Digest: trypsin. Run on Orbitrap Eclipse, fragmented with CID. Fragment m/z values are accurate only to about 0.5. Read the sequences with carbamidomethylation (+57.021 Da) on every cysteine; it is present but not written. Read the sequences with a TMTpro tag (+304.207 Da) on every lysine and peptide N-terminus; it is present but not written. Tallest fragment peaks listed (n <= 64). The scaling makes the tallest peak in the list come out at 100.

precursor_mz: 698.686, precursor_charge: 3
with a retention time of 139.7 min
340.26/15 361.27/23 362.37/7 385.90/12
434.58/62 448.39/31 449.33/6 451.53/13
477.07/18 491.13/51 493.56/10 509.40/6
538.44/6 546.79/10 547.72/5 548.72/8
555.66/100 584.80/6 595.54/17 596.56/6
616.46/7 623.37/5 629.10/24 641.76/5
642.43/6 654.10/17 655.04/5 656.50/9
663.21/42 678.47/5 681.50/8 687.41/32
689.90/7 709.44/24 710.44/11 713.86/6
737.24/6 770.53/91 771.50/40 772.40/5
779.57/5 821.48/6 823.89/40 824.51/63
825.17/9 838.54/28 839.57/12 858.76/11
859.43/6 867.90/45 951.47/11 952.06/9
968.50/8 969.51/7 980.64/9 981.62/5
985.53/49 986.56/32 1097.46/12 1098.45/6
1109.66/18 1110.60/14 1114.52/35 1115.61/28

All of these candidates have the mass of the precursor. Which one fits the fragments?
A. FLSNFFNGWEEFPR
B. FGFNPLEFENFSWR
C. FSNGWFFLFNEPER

B
Matched b and y ion counts: 2 for A, 16 for B and 2 for C.

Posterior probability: 99%
Labelled peaks: 361.27 y2, 362.37 y2 iso1, 385.90 b4²⁺, 448.39 y3, 449.33 y3 iso1, 493.56 y7²⁺, 509.40 b2, 555.66 b7²⁺, 629.10 b8²⁺, 654.10 y10-H2O²⁺, 656.50 b3, 663.21 y10²⁺, 709.44 y5, 710.44 y5 iso1, 770.53 b4, 771.50 b4 iso1, 821.48 y6-NH3, 823.89 b11²⁺, 838.54 y6, 858.76 b12-H2O²⁺, 867.90 b12²⁺, 968.50 y7-NH3, 980.64 b6, 981.62 b6 iso1, 985.53 y7, 986.56 y7 iso1, 1109.66 b7, 1110.60 b7 iso1, 1114.52 y8, 1115.61 y8 iso1